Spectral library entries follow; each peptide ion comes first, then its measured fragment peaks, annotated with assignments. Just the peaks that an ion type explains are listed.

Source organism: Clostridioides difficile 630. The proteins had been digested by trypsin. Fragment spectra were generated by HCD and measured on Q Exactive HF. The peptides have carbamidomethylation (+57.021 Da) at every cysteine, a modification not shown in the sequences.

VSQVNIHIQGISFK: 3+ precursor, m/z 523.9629
101.072 44 Imm-Q
110.072 48 Imm-H
120.081 60 Imm-F
129.102 71 y1-18
130.086 42 y1-17
147.113 62 y1
159.113 64 a2
183.114 36 internal IS-18
187.108 30 b2
200.140 52 internal QV-28
201.123 57 internal IS
214.119 29 internal VN
216.098 87 internal SQ
228.134 19 internal QV
251.150 21 internal IH
294.182 37 y2
315.167 23 b3
381.214 59 y3
465.266 49 y8^2
551.320 46 y5
578.827 29 y10^2
628.363 39 y11^2
662.355 34 y6-17
679.376 57 y6
683.877 34 y12-17^2
727.400 22 y13-17^2
735.900 38 y13^2
792.458 75 y7
929.517 100 y8
1042.602 24 y9
1156.647 41 y10
1255.716 24 y11
Confidence: 99%

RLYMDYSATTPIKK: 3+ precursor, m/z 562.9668
129.103 42 y1-18
130.086 19 y1-17
136.076 95 Imm-Y
147.113 22 y1
183.149 12 internal PI-28
211.143 11 internal PI
275.208 16 y2
339.239 12 internal PIK
433.257 12 b3
485.343 37 y4
586.392 6 y5
679.324 100 b5
687.438 26 y6
758.474 14 y7
842.381 24 b6
845.510 13 y8
911.404 16 b7-18
929.421 14 b7
1000.455 6 b8
Confidence: 99%

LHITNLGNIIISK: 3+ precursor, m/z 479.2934
110.072 22 Imm-H
129.103 62 y1-18
130.086 18 y1-17
147.113 45 y1
234.146 100 y2
251.150 80 b2
285.156 30 internal NLG
341.218 18 internal NII
347.229 69 y3
364.235 49 b3
398.240 19 internal LGNI
460.315 67 y4
561.318 39 b5-18
573.399 23 y5
579.325 88 b5
687.438 20 y6
727.439 17 y7-17
744.464 32 y7
863.470 28 b8
Confidence: 99%